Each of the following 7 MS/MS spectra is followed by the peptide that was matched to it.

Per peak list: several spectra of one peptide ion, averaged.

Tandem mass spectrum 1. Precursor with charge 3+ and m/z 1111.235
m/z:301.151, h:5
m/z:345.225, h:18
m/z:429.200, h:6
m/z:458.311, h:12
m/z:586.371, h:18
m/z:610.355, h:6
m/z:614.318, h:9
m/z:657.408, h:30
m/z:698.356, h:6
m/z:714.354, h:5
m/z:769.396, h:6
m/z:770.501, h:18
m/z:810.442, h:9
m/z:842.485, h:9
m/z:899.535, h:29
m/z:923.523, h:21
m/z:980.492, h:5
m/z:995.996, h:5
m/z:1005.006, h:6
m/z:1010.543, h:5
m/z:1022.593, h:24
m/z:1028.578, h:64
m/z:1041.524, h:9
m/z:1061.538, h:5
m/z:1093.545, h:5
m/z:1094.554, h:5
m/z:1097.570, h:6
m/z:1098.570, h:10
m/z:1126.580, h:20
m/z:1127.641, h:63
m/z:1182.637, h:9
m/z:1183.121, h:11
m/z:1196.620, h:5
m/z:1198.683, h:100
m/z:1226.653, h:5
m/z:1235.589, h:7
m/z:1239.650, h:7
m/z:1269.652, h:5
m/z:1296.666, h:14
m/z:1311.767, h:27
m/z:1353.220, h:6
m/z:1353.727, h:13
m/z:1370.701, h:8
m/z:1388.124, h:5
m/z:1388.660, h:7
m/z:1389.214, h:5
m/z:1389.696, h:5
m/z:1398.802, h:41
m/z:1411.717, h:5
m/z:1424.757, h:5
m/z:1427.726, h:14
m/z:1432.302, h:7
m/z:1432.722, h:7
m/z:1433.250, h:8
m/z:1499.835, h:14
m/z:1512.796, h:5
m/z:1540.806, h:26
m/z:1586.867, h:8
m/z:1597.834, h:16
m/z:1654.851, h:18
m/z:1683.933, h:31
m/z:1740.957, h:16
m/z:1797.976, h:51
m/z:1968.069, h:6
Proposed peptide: FSYASALNLLGLAQQDLDEGKSQIAHGETVR
Reliability: 90%
Chemical formula: C145H231N41O49; Monoisotopic mass: 3330.6844 Da
Fragment ions: 1540.806 y29-NH3++, 1126.580 y21++, 1296.666 y24++, 1353.727 y25++ iso1, 1183.121 y22++, 1041.524 y19++, 1239.650 y23++, 1432.722 b14-NH3, 1432.302 y27++, 1097.570 y10, 698.356 y6, 1353.220 y25++, 769.396 y7, 1010.543 y9, 1411.717 y13

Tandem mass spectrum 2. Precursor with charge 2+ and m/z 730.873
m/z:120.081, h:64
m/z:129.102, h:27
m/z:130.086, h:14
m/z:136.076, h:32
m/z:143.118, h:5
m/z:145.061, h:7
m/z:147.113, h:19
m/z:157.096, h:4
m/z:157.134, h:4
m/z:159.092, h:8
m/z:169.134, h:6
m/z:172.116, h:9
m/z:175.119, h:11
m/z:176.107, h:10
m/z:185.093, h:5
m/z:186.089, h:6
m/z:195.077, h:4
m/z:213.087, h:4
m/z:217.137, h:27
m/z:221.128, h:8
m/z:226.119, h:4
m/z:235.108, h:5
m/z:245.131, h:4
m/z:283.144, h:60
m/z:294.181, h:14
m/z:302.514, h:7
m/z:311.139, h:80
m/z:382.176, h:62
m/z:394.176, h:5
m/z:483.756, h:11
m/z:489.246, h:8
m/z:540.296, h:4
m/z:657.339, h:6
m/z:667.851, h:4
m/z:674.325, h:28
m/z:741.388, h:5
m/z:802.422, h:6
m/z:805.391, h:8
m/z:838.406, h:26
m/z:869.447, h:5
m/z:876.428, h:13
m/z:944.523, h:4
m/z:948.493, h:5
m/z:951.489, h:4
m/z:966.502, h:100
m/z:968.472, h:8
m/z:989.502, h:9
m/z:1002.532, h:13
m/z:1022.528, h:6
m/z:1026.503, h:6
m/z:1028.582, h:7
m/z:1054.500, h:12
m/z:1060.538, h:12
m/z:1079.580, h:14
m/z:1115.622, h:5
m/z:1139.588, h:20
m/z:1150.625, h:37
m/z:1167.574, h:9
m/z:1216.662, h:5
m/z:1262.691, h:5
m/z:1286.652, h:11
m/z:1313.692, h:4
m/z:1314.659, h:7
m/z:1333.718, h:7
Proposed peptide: ETGIAIAWDESLR
Reliability: 90%
Chemical formula: C64H101N17O22; Monoisotopic mass: 1459.7307 Da
Fragment ions: 876.428 y7, 1060.538 y9, 175.119 y1, 1286.652 b12, 989.502 y8, 159.092 immonium W, 805.391 y6, 1314.659 y12-NH3, 657.339 y12-H2O++, 1313.692 y12-H2O, 213.087 b2-H2O

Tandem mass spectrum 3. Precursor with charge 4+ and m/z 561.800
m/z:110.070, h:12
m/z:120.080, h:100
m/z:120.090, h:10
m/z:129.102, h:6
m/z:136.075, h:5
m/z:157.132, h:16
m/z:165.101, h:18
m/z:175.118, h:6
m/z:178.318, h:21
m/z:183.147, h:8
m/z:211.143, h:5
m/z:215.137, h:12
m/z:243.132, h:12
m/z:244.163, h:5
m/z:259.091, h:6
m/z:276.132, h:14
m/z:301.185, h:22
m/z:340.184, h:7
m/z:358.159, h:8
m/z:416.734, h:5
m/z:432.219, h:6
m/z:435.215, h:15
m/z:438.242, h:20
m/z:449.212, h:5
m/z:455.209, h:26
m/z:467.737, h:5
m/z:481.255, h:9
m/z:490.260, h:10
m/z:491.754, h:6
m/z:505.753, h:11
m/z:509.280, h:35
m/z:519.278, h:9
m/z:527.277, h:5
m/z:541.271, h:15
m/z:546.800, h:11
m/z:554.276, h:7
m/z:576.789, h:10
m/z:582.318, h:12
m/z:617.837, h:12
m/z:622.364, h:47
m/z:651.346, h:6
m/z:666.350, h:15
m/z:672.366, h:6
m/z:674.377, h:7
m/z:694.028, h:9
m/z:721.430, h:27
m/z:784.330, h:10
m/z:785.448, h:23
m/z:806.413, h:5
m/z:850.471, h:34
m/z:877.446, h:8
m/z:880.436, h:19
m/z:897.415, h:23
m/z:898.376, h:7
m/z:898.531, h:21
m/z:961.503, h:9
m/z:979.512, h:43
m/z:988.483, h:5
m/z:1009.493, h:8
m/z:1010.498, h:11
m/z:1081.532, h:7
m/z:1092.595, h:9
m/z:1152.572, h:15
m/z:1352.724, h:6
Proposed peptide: FQQAHN[Deamidated]GILAAIEEVIAHGPK
Reliability: 99%
Chemical formula: C101H158N28O30; Monoisotopic mass: 2243.1699 Da
Fragment ions: 120.080 immonium F, 622.364 y6, 979.512 y9, 509.280 y5, 850.471 y8, 721.430 y7, 897.415 b8, 301.185 y3, 438.242 y4, 541.271 b10++, 1152.572 b11, 276.132 b2, 110.070 immonium H, 243.132 int(IE), 215.137 int(IE-CO), 617.837 y12++, 582.318 y11++, 1010.498 b9, 546.800 y10++, 505.753 b9++, 576.789 b11++, 784.330 b7, 490.260 y9++, 1092.595 y10, 961.503 y9-H2O, 481.255 y9-H2O++, 358.159 int(EEV), 674.377 y13++, 1081.532 b10, 129.102 y1-H2O, 259.091 int(EE), 244.163 y2, 449.212 b8++, 416.734 y8-H2O++

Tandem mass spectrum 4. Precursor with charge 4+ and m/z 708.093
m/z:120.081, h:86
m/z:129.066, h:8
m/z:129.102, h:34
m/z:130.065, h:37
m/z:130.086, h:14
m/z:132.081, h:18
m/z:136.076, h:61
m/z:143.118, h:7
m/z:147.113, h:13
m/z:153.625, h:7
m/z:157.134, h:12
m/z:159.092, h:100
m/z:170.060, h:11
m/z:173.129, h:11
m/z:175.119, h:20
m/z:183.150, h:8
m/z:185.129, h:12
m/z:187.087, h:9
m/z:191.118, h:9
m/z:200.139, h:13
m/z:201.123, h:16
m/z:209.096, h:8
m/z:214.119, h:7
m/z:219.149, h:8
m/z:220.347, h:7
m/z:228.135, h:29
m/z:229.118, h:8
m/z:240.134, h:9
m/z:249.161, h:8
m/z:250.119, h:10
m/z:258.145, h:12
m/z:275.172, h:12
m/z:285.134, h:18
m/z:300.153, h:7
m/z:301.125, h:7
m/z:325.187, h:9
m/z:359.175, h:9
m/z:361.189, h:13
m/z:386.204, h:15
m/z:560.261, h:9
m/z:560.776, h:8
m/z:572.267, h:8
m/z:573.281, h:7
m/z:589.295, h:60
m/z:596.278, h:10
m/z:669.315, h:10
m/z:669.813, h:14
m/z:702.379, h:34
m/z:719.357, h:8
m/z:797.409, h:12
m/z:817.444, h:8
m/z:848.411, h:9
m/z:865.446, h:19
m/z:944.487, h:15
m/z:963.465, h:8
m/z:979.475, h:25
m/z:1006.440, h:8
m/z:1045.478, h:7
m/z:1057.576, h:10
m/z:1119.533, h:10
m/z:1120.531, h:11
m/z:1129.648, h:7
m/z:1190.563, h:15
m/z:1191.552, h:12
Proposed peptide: FHDKESDFLAFVN[Deamidated]LWNYLGEQQK
Reliability: 95%
Chemical formula: C132H185N31O39; Monoisotopic mass: 2828.3446 Da
Fragment ions: 159.092 immonium W, 120.081 immonium F, 136.076 immonium Y, 589.295 y5, 129.102 y1-H2O, 702.379 y6, 979.475 y8, 865.446 y7, 285.134 b2, 201.123 int(N[Deamidated]L-CO), 386.204 y3-NH3, 1190.563 b10, 669.813 b11++ iso1, 130.086 y1-NH3, 147.113 y1, 275.172 y2, 258.145 y2-NH3, 157.134 int(LA-CO), 185.129 int(LA), 1191.552 b10 iso1, 1120.531 b9 iso1, 1119.533 b9, 669.315 b11++, 560.261 b9++, 848.411 y7-NH3, 1006.440 b8, 229.118 int(N[Deamidated]L), 572.267 y5-NH3, 301.125 int(WN), 300.153 int(LGE)

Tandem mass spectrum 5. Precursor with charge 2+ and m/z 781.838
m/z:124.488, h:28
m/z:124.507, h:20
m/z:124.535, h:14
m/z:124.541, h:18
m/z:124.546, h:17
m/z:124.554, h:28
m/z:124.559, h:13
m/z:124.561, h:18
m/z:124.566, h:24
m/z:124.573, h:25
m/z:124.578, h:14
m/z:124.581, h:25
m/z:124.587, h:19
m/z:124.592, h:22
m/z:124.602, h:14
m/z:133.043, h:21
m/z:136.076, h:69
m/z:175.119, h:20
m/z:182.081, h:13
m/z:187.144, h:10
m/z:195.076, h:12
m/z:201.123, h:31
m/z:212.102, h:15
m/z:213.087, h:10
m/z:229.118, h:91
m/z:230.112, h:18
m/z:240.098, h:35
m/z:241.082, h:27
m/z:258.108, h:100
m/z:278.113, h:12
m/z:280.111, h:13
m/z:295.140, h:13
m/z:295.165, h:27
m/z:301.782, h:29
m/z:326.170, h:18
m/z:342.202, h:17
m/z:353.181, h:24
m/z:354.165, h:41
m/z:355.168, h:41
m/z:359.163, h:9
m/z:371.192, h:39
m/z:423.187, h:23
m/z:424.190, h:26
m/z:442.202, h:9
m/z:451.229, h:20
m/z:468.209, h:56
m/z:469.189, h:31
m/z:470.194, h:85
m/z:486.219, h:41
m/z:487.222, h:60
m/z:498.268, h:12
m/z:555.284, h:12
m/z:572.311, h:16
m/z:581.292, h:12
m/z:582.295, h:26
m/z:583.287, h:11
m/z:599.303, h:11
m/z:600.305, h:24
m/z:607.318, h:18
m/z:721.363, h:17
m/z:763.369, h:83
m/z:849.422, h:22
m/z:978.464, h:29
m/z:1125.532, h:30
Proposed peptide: GGYC[Carbamidomethyl]FEQNGVFER
Reliability: 90%
Chemical formula: C68H95N19O22S; Monoisotopic mass: 1561.6620 Da
Fragment ions: 136.076 immonium Y, 1125.532 y9, 978.464 y8, 849.422 y7, 133.043 immonium C(cam), 175.119 y1, 451.229 y3, 607.318 y5, 721.363 y6, 278.113 b3

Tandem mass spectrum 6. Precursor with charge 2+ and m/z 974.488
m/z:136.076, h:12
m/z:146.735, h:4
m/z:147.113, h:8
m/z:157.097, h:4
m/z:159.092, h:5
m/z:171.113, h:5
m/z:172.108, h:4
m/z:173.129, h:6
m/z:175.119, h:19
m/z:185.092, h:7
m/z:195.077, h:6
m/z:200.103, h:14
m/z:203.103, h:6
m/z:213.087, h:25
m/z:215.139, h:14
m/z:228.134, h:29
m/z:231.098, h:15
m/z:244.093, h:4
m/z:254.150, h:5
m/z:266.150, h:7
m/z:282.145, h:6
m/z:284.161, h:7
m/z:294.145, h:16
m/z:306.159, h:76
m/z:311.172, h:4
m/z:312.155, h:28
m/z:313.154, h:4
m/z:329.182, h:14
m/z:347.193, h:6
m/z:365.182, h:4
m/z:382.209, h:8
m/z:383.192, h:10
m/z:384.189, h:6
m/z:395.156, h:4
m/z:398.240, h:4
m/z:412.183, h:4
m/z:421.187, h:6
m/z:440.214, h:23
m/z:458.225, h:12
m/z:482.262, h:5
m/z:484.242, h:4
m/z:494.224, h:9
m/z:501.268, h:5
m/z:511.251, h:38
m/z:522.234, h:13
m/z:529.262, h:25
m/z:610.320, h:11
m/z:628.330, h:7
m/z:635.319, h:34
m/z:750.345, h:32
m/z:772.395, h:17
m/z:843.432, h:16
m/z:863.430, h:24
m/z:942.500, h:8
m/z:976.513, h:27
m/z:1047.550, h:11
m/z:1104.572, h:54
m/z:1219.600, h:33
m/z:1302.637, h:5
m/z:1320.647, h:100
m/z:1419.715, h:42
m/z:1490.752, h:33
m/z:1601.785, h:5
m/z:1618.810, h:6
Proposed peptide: ETVQAVTDGALIDITDMR
Reliability: 99%
Chemical formula: C81H138N22O31S; Monoisotopic mass: 1946.9619 Da
Fragment ions: 1320.647 y12, 306.159 y2, 1104.572 y10, 1419.715 y13, 511.251 b5-H2O, 635.319 y5, 1490.752 y14, 1219.600 y11, 750.345 y6, 228.134 int(VQ), 312.155 b3-H2O, 976.513 y8, 529.262 b5, 213.087 b2-H2O, 863.430 y7, 440.214 b4-H2O, 175.119 y1, 231.098 b2, 329.182 int(TVQ), 215.139 int(IT), 200.103 int(QA), 522.234 y4, 458.225 b4, 1047.550 y9, 628.330 b6, 421.187 y3, 1618.810 y15, 203.103 a2, 1302.637 y12-H2O, 171.113 int(AV), 501.268 a5, 1601.785 y15-NH3, 172.108 int(QA-CO), 311.172 int(TVQ-H2O), 398.240 int(VQAV), 313.154 b3-H2O iso1, 244.093 int(DGA)

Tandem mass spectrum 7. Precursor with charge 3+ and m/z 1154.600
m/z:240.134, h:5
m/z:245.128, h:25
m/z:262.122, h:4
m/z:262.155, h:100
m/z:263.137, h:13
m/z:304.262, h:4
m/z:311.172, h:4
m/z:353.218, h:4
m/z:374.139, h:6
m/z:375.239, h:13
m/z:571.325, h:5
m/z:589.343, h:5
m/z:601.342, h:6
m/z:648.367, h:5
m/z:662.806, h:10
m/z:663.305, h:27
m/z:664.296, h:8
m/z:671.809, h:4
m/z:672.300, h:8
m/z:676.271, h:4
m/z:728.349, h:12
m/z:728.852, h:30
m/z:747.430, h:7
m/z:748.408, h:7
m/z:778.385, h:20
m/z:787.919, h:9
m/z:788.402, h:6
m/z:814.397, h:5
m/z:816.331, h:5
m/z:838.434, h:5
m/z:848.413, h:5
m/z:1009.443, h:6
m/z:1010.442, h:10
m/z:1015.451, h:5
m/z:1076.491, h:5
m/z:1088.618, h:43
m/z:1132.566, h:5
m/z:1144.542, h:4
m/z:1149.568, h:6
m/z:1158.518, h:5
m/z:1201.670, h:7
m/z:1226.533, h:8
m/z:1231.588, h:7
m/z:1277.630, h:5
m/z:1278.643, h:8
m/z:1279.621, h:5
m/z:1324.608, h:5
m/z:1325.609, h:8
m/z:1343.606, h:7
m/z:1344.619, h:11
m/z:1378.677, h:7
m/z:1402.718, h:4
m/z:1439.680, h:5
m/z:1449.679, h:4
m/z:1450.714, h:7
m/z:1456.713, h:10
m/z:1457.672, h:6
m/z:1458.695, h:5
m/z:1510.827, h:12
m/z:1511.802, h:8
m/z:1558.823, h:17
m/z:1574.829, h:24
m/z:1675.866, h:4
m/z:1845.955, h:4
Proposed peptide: GDWWEAALFALSVAVGLTPEM[Oxidation]LPMIVTSTLAR
Reliability: 90%
Chemical formula: C159H249N37O45S2; Monoisotopic mass: 3460.7775 Da
Fragment ions: 1088.618 y10, 1574.829 y14, 1510.827 y14-CH4SO, 787.919 y14++, 747.430 y7, 1201.670 y11, 601.342 y11++, 1076.491 b9, 838.434 y15++, 816.331 b7, 648.367 y6, 1675.866 y15, 1845.955 y17

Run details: Sample: Escherichia coli. The data were collected using HCD fragmentation.